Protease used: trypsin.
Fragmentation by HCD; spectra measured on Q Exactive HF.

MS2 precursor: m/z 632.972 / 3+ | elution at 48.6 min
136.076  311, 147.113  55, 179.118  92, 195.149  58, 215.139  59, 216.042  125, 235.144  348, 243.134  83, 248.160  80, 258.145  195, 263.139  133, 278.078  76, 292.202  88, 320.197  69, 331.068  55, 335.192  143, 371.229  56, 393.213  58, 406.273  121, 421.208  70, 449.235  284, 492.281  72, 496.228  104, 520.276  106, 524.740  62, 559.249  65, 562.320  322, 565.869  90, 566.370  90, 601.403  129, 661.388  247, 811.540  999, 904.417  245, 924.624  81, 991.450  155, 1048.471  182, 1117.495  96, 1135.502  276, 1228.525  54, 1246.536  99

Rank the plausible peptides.
VYSGILESGSY[Phospho]VLNSTK (prob. 0.99)

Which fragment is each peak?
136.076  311 Imm-Y, 147.113  55 y1, 179.118  92 ?, 195.149  58 ?, 215.139  59 internal-LE-28, 216.042  125 Imm-Y(ph), 235.144  348 a2, 243.134  83 internal-LE, 248.160  80 y2, 258.145  195 internal-SGI, 263.139  133 b2, 278.078  76 ?, 292.202  88 ?, 320.197  69 ?, 331.068  55 internal-SY[Phospho], 335.192  143 y3, 371.229  56 internal-SGIL, 393.213  58 ?, 406.273  121 ?, 421.208  70 internal-YSGI, 449.235  284 y4, 492.281  72 a5, 496.228  104 y8(2+), 520.276  106 b5, 524.740  62 y9(2+), 559.249  65 y10-18(2+), 562.320  322 y5, 565.869  90 ?, 566.370  90 ?, 601.403  129 ?, 661.388  247 y6, 811.540  999 ?, 904.417  245 y7, 924.624  81 ?, 991.450  155 y8, 1048.471  182 y9, 1117.495  96 y10-18, 1135.502  276 y10, 1228.525  54 ?, 1246.536  99 y11-18

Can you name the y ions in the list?
y1, y2, y3, y4, y5, y6, y7, y8, y9 and y10.

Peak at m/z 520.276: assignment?
m/z 520.276 represents b5, namely the first 5 residues (VYSGI), charge 1+.